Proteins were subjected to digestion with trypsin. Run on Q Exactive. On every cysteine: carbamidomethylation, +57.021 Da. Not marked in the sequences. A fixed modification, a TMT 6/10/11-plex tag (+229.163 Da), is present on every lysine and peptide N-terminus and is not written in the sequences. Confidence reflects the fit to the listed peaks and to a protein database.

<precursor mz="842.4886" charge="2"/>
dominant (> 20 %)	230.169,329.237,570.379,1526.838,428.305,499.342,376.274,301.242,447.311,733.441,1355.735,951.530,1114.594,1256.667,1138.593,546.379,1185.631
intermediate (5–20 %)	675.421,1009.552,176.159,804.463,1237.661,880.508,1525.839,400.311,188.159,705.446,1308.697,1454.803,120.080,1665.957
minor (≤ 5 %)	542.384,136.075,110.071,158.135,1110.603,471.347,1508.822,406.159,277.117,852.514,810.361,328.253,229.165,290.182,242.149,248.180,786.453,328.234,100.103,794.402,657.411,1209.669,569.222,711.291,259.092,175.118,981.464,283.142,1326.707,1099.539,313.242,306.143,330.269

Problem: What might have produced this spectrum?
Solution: VVAAYFEEVAK, probability 0.99

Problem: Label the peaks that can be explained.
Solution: 120.080 imm. F; 136.075 imm. Y; 230.169 whole tag; 242.149 internal VAA; 259.092 internal EE; 277.117 internal FE; 301.242 a1; 306.143 internal AAY; 329.237 b1; 376.274 y1; 400.311 a2; 406.159 internal FEE; 428.305 b2; 447.311 y2; 471.347 a3; 499.342 b3; 542.384 a4; 546.379 y3; 569.222 internal YFEE; 570.379 b4; 657.411 y4-H2O; 675.421 y4; 705.446 a5; 733.441 b5; 786.453 y5-H2O; 804.463 y5; 852.514 a6; 880.508 b6; 951.530 y6; 1009.552 b7; 1110.603 a8; 1114.594 y7; 1138.593 b8; 1185.631 y8; 1209.669 a9; 1237.661 b9; 1256.667 y9; 1308.697 b10; 1355.735 y10

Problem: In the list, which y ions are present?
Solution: y1, y2, y3, y4, y5, y6, y7, y8, y9 and y10.